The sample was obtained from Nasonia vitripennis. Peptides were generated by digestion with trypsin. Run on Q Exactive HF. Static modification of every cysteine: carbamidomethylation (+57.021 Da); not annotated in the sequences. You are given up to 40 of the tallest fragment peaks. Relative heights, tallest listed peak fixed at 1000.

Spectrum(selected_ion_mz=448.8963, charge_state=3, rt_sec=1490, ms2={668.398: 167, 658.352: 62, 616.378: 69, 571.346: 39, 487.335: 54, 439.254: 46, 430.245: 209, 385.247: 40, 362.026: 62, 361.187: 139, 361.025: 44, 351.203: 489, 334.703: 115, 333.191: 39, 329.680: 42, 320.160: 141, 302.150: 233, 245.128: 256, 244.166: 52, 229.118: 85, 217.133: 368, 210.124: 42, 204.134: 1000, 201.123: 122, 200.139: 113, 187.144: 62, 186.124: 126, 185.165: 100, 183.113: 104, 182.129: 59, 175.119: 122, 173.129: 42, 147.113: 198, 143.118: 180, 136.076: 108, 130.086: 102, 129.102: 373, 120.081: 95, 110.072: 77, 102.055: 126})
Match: GINEEEEQLKR
P(correct): 60%
Next best: anything else, probability 40%
Annotated peaks:
175.119 → y1
200.139 → y3-NH3^2
143.118 → a2
102.055 → imm. E